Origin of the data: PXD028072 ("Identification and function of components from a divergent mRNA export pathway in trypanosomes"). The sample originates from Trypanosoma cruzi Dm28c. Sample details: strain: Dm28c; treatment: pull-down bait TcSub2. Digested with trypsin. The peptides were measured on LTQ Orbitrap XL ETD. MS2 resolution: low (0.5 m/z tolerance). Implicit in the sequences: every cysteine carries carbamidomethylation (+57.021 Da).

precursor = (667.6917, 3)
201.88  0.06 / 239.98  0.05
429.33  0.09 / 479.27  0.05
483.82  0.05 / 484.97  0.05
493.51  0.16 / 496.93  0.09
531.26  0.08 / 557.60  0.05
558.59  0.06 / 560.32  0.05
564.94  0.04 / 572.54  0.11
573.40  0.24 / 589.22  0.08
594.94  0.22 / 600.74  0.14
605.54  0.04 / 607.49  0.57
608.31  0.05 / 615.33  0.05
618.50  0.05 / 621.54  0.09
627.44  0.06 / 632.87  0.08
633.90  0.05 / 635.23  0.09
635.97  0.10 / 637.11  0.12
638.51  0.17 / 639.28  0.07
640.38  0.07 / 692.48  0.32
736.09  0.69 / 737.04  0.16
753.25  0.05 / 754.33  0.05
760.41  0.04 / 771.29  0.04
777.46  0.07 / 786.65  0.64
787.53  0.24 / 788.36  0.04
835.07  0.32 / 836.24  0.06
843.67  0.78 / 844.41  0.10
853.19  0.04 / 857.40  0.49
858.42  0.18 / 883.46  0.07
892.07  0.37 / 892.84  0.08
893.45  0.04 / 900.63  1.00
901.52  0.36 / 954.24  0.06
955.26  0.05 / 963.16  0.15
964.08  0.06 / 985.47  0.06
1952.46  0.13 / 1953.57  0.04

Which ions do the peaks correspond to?
* 429.33 = y9²⁺
* 493.51 = y10²⁺
* 531.26 = b5
* 560.32 = y6
* 572.54 = b11²⁺
* 594.94 = y18-H2O³⁺
* 600.74 = y18³⁺
* 607.49 = y12²⁺
* 621.54 = b12²⁺
* 692.48 = y14²⁺
* 736.09 = y15²⁺
* 760.41 = y8
* 771.29 = b8-NH3
* 777.46 = y16-H2O²⁺
* 786.65 = y16²⁺
* 843.67 = y17²⁺
* 857.40 = y9
* 858.42 = y9+i
* 883.46 = b18-H2O²⁺
* 900.63 = y18²⁺
* 985.47 = y10

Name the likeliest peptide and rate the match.
SNNNTSAVVEKPTVATAVAK (confidence 99%)

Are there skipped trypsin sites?
No missed cleavages.

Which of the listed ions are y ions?
y6, y8, y9, y10, y12, y14, y15, y16, y17 and y18.